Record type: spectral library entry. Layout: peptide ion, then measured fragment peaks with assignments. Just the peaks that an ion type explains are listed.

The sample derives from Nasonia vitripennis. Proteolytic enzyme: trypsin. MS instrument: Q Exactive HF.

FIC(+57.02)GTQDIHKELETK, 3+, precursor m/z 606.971
129.102 396 y1-H2O
130.086 98 y1-NH3
133.043 119 immonium C(cam)
147.112 183 y1
233.164 999 a2
248.160 265 y2
258.144 57 int KE
261.159 451 b2
359.193 55 y3-H2O
490.281 91 y4
619.326 82 y5
690.854 70 y12-H2O²⁺
699.863 238 y12²⁺
747.421 113 y6
770.871 119 y13-H2O²⁺
771.370 210 y13-NH3²⁺
779.878 640 y13²⁺
836.422 65 y14²⁺
884.481 133 y7
1112.591 56 y9
1311.608 57 b11-H2O
Reliability: very strong

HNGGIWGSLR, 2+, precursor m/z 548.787
86.097 637 immonium L/I
87.056 36 immonium N
110.071 999 immonium H
158.092 41 y1-NH3
173.128 52 int SL-CO
175.119 262 y1
201.123 113 int SL
235.081 75 b2-NH3
252.108 282 b2
432.254 45 y4
539.782 59 precursor-H2O²⁺
540.271 160 precursor-NH3²⁺
618.335 83 y5
788.437 49 y7
845.461 254 y8
959.504 258 y9
Reliability: very strong

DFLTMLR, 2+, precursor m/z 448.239
74.061 26 immonium T
86.097 504 immonium L/I
88.040 39 a1
104.053 13 immonium M
120.081 252 immonium F
175.119 156 y1
187.144 28 int LT-CO
197.129 22 int LT-H2O
215.138 47 int LT
235.107 999 a2
245.092 24 b2-H2O
263.102 271 b2
271.176 42 y2-NH3
288.204 54 y2
376.185 13 b3
381.720 13 y6-H2O²⁺
419.243 103 y3
503.263 12 y4-NH3
520.290 514 y4
615.364 46 y5-H2O
633.374 454 y5
Reliability: very strong

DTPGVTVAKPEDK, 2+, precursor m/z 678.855
129.102 78 y1-H2O
130.086 29 y1-NH3
147.112 61 y1
155.081 194 int PG
189.087 140 a2
200.140 29 int AK
201.123 15 int VT
217.081 66 b2
226.155 100 int KP
254.149 188 int PGV
262.140 103 y2
296.124 25 b3-H2O
337.186 74 int KPE-H2O
342.129 12 int PED
353.145 33 b4-H2O
355.198 79 int KPE
371.155 65 b4
442.231 12 a5
452.212 32 b5-H2O
454.266 45 int PGVTV
470.223 72 b5
488.234 279 y4
493.778 14 y9²⁺
522.293 49 y10²⁺
525.300 40 int PGVTVA
561.812 53 y11-H2O²⁺
570.815 999 y11²⁺
616.327 79 y5
652.325 12 b7-H2O
669.357 11 y6-H2O
669.844 50 precursor-H2O²⁺
670.347 56 precursor-H2O²⁺ 13C
687.366 200 y6
741.376 35 b8
786.435 134 y7
869.470 24 b9
887.482 411 y8
986.547 57 y9
1043.571 121 y10
1140.629 134 y11
Reliability: very strong

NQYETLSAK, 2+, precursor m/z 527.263
74.061 37 immonium T
84.045 56 immonium E-H2O
84.081 529 immonium K-NH3
86.097 564 immonium L/I
87.056 167 a1
101.072 30 immonium Q
101.108 42 immonium K
102.055 32 immonium E
129.102 999 y1-H2O
130.086 172 y1-NH3
136.075 216 immonium Y
147.112 295 y1
201.123 40 y2-NH3
226.082 111 b2-NH3
243.108 154 b2
305.181 149 y3
461.233 31 y8-H2O²⁺
519.312 122 y5
648.360 180 y6
Reliability: very strong

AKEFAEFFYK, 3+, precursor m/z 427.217
102.055 340 immonium E
120.081 999 immonium F
129.102 478 y1-H2O
130.086 177 y1-NH3
136.076 352 immonium Y
147.113 340 y1
200.139 95 b2
201.087 35 int AE
249.123 37 int EF-CO
267.149 80 int FF-CO
277.117 63 int EF
292.164 48 y2-H2O
295.144 90 int FF
302.660 35 y4²⁺
310.176 385 y2
311.175 94 b3-H2O
329.183 40 b3
348.155 43 int EFA
457.244 226 y3
476.250 127 b4
547.286 86 b5
604.311 207 y4
676.324 47 b6
715.342 79 y5-H2O
733.353 75 y5
Reliability: very strong